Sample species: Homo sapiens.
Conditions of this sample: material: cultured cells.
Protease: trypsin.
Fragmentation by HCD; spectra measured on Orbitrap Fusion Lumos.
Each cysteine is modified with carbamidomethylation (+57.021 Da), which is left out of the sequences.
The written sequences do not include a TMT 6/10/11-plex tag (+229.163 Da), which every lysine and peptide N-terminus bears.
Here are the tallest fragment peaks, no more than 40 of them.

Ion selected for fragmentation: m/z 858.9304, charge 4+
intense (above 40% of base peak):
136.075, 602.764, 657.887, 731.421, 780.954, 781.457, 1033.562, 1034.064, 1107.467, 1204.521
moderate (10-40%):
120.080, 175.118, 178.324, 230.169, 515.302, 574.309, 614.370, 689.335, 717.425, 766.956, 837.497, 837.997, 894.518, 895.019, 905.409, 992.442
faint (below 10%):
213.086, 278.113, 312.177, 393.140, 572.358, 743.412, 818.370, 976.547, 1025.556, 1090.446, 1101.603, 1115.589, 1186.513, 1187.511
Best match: GLDVEDVKFVINYDYPN[+0.9840]SSEDYVHR
Chance of being right: 40%
Peaks accounted for: 175.118 (y1) | 312.177 (y2) | 574.309 (y4) | 689.335 (y5) | 818.370 (y6) | 905.409 (y7) | 992.442 (y8) | 1107.467 (y9) | 1204.521 (y10) | 602.764 (y10^2+) | 515.302 (b3) | 614.370 (b4) | 743.412 (b5) | 657.887 (b8^2+) | 731.421 (b9^2+) | 780.954 (b10^2+) | 837.497 (b11^2+) | 894.518 (b12^2+) | 1033.562 (b14^2+) | 1090.446 (y9-NH3) | 1186.513 (y10-H2O) | 213.086 (int(PN[+0.9840])) | 278.113 (int(NY)) | 393.140 (int(NYD)) | 572.358 (int(DVK)) | 120.080 (immonium F) | 136.075 (immonium Y) | 230.169 (cleaved tag) | 781.457 (b10^2+ isotope) | 837.997 (b11^2+ isotope) | 895.019 (b12^2+ isotope) | 1034.064 (b14^2+ isotope) | 1187.511 (y10-H2O isotope)